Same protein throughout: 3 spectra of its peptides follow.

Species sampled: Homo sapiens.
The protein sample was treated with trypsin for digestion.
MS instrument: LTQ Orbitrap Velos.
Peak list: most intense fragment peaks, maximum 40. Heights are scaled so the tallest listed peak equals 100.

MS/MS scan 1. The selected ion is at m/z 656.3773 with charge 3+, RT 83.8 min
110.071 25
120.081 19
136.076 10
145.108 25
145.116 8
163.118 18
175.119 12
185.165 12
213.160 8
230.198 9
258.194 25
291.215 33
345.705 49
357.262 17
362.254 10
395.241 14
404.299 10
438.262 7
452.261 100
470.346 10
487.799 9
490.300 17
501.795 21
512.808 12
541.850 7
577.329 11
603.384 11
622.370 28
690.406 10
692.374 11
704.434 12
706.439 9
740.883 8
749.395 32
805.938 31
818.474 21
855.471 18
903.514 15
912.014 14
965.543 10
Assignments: 291.22 (y1 +K[iTRAQ4plex]); 362.25 (y2 +A); 622.37 (y4 +PY); 512.81 (y7^2 +VFR); 577.33 (y8^2 +E); 692.37 (y10^2 +TE); 749.40 (y11^2 +N); 805.94 (y12^2 +I); 855.47 (y13^2 +V); 258.19 (b1 +[iTRAQ4plex]-L); 357.26 (b2 +V); 470.35 (b3 +I); 740.88 (y11-17^2); 230.20 (a1); 120.08 (imm F); 136.08 (imm Y); 145.11 (whole tag)
Best match: [iTRAQ4plex]-LVINTEEVFRPYAK[iTRAQ4plex]
Match probability: 98%
Probably mixed in: [iTRAQ4plex]-K[iTRAQ4plex]GTDVNVFNTILTTR [z=3] - 175.12 (y1); 490.30 (y4); 603.38 (y5); 690.41 (b4); 704.43 (y6); 818.47 (y7); 903.51 (b6); 965.54 (y8)

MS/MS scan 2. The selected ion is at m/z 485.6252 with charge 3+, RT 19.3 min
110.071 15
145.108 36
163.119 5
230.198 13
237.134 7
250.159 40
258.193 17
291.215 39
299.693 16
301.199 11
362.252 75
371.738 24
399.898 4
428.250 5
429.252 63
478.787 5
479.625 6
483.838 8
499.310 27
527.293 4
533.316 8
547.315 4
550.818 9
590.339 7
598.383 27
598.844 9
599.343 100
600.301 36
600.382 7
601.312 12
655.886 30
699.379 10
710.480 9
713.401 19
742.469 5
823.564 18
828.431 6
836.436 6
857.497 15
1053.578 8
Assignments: 291.22 (y1 +K[iTRAQ4plex]); 362.25 (y2 +A); 499.31 (y3 +H); 250.16 (y3^2); 598.38 (y4 +V); 299.69 (y4^2); 713.40 (y5 +D); 828.43 (y6 +D); 550.82 (y7^2 +K[iTRAQ4plex]); 599.34 (y8^2 +P); 399.90 (y8^3); 258.19 (b1 +[iTRAQ4plex]-L); 742.47 (b4 +PK[iTRAQ4plex]D); 371.74 (b4^2); 857.50 (b5 +D); 429.25 (b5^2); 478.79 (b6^2 +V); 547.32 (b7^2 +H); 590.34 (y8-18^2); 230.20 (a1); 479.63 (precursor-18^3); 237.13 (internal-VH); 699.38 (internal-PK[iTRAQ4plex]DDV); 836.44 (internal-PK[iTRAQ4plex]DDVH); 110.07 (imm H); 145.11 (whole tag)
Best match: [iTRAQ4plex]-LPK[iTRAQ4plex]DDVHAK[iTRAQ4plex]
Match probability: 99%

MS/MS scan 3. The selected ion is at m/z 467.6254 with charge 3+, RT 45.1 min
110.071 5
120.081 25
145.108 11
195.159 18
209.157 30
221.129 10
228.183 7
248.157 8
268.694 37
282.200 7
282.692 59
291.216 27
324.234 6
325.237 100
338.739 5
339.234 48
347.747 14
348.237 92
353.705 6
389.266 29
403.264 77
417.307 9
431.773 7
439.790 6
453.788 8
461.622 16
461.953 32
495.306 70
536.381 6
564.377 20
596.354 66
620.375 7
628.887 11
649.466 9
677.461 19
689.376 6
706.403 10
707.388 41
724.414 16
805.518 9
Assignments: 291.22 (y1 +K[iTRAQ4plex]); 348.24 (y2 +G); 495.31 (y3 +F); 248.16 (y3^2); 596.35 (y4 +T); 724.41 (y5 +Q); 417.31 (b1 +[iTRAQ4plex]-K[iTRAQ4plex]); 209.16 (b1^2); 564.38 (b2 +F); 282.69 (b2^2); 677.46 (b3 +I); 339.23 (b3^2); 805.52 (b4 +Q); 403.26 (b4^2); 453.79 (b5^2 +T); 706.40 (y5-18); 707.39 (y5-17); 353.71 (y5-18^2); 536.38 (a2); 649.47 (a3); 461.62 (precursor-18^3); 461.95 (precursor-17^3); 120.08 (imm F); 145.11 (whole tag)
Best match: [iTRAQ4plex]-K[iTRAQ4plex]FIQTFGK[iTRAQ4plex]
Match probability: 99%

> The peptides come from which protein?
DNA-dependent protein kinase catalytic subunit (PRKDC, P78527).